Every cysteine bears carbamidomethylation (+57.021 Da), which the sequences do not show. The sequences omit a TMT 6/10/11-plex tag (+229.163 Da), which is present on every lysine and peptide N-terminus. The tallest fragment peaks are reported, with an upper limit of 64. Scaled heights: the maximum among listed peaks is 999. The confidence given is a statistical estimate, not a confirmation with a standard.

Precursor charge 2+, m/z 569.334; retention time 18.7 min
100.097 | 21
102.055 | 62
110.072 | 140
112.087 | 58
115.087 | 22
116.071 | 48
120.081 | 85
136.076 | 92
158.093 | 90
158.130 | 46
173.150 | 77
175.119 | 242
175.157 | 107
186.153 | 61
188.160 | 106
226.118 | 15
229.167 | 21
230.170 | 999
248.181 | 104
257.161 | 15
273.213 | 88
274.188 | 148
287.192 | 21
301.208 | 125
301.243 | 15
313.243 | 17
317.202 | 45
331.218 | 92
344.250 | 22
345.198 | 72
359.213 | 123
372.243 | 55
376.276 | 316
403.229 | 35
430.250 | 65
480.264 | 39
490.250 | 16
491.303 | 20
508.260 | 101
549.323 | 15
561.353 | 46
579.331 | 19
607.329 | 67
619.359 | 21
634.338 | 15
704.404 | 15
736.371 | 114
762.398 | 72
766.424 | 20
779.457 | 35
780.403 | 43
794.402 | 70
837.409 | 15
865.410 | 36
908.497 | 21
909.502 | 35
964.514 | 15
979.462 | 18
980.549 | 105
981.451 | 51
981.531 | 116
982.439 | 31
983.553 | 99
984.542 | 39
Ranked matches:
#1 AAFDAGK, 98%
Modifications: only the fixed ones | Order taken from the database: A5-G6
Peak labels:
230.170	whole tag
376.276	y(1)
301.208	b(1)
273.213	a(1)
120.081	imm. F
762.398	b(6)
372.243	b(2)
344.250	a(2)
619.359	y(4)
766.424	y(5)
634.338	b(4)

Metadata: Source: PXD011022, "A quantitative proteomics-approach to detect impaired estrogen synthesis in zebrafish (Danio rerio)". Species of origin: Danio rerio. Protease used: trypsin. Instrument: Q Exactive.